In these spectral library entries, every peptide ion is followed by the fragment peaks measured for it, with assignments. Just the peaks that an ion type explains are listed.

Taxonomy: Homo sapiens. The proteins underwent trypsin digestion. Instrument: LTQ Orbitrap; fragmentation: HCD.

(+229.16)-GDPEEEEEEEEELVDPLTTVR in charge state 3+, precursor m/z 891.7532
686.418   10000 = y6
259.092   3816 = internal-EE
241.081   3010 = internal-EE-H2O
801.444   2991 = y7
886.397   2776 = b6
900.514   2527 = y8
1015.439   2487 = b7
757.355   2443 = b5
402.217   2334 = b2
1144.480   1996 = b8
628.311   1855 = b4
370.124   1661 = internal-EEE-H2O
102.055   1473 = immonium E
1273.524   1418 = b9
388.134   953 = internal-EEE
1013.595   794 = y9
175.118   739 = y1
476.283   590 = y4
375.234   474 = y3
1271.680   473 = y11
517.175   423 = internal-EEEE
1402.561   418 = b10
231.097   268 = internal-EE-CO
1142.643   246 = y10
668.406   243 = y6-H2O
499.271   231 = b3
729.358   224 = a5
215.139   216 = internal-LT
342.129   212 = internal-DPE
987.443   210 = a7
997.426   196 = b7-H2O
213.086   184 = internal-DP
274.187   171 = y2
326.172   144 = internal-DPL
Posterior probability: 99%

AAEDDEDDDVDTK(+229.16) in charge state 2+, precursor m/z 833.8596
592.349   10000 = y3
477.322   8760 = y2
691.417   4766 = y4
1036.497   4661 = y7
921.471   3757 = y6
806.444   3586 = y5
376.275   3159 = y1
143.081   2786 = b2
342.093   2155 = internal-EDD-H2O
245.076   1904 = internal-ED
360.103   1881 = internal-EDD
115.086   1873 = a2
1165.539   1736 = y8
230.170   1450 = whole tag
1280.566   1310 = y9
316.113   1115 = internal-AED
1395.591   1051 = y10
102.055   1031 = immonium E
227.066   982 = internal-ED-H2O
201.087   959 = internal-AE
231.061   839 = internal-DD
502.177   829 = b5
387.150   792 = b4
1147.530   753 = y8-H2O
431.140   740 = internal-AEDD
574.339   718 = y3-H2O
475.129   703 = internal-DDED
272.124   621 = b3
1018.484   591 = y7-H2O
484.166   515 = b5-H2O
217.082   434 = internal-DT
903.462   366 = y6-H2O
199.071   326 = internal-DT-H2O
173.092   323 = internal-AE-CO
673.407   297 = y4-H2O
788.435   280 = y5-H2O
346.088   267 = internal-DDD
613.207   262 = b6-H2O
976.300   255 = b9
445.157   253 = internal-DDDV
Posterior probability: 99%